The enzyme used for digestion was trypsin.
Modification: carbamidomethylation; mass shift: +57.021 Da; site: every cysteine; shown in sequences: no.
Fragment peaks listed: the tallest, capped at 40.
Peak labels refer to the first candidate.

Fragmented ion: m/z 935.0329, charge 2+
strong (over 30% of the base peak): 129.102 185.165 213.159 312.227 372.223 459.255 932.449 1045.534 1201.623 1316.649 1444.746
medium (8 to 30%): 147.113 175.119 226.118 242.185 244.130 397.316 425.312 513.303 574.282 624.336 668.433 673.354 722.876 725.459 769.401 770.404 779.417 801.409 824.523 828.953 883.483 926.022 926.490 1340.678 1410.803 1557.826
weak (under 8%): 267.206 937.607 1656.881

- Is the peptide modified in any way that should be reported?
  No modifications to list.

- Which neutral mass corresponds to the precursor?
  The expression (m/z − 1.00728) × 2 evaluates to 1868.051 Da.

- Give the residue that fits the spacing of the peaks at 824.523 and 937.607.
  They sit 113.084 apart, and that matches leucine or isoleucine (L/I) (residue mass 113.084).

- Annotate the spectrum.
  312.227 = b3, 213.159 = b2, 1316.649 = y12, 459.255 = y4, 129.102 = y1-H2O, 372.223 = y3, 1045.534 = y9, 1201.623 = y11, 1444.746 = y13, 932.449 = y8, 185.165 = a2, 828.953 = y15^2, 242.185 = LK internal, 722.876 = y13^2, 779.417 = y14^2, 668.433 = b6, 574.282 = y5, 1557.826 = y14, 226.118 = PQ internal, 425.312 = b4, 801.409 = y7, 673.354 = y6, 824.523 = b8, 725.459 = b7, 147.113 = y1, 926.022 = parent-H2O^2, 1410.803 = b13, 244.130 = KD internal, 397.316 = a4, 937.607 = b9

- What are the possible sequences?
  IVVLKDGVIMQVDSPQK (prob. 0.99)

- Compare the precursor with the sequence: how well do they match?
  Theoretical m/z 935.0293; mass error +3.8 ppm.